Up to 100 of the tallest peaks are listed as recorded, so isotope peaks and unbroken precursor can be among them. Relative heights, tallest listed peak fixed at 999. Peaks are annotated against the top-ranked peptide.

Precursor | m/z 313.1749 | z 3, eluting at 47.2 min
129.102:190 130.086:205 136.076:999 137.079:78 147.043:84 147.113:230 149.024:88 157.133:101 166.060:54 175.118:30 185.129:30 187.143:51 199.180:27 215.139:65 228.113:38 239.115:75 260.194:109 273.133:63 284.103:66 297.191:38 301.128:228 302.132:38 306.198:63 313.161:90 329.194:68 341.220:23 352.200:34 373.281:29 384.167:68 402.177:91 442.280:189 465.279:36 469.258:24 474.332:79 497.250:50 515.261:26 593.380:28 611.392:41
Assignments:
  147.113 y1
  260.194 y2
  373.281 y3
  187.143 y3(2+)
  474.332 y4
  611.392 y5
  306.198 y5(2+)
  129.102 y1-H2O
  130.086 y1-NH3
  593.380 y5-H2O
  297.191 y5-H2O(2+)
  469.258 precursor(2+)
  215.139 TL internal
  239.115 HT internal
  273.133 YH-CO internal
  301.128 YH internal
  352.200 HTL internal
  384.167 YHT-H2O internal
  402.177 YHT internal
  465.279 HTLI internal
  515.261 YHTL internal
  136.076 Y immonium
  137.079 Y immonium isotope
  302.132 YH internal isotope
Top candidate: YYHTLIK (confidence 0.99)
Modified residues: none
Formula: C46H68N10O11
Calculated monoisotopic mass: 936.5069 Da
Mass error: -4.3 ppm
Share of listed intensity explained: 76%
Backbone bonds with an ion: 5 of 6
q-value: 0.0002
Protein match: Titin (Ttn, A0A8I5ZUN3)
Position in protein: 31850-31856
Precursor neutral mass: 936.503 Da
Residues the ladder does not order: none

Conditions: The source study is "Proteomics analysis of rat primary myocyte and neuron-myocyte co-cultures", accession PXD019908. This sample is of Rattus norvegicus origin. Proteolysis was carried out with trypsin. The measurements were made on Q Exactive.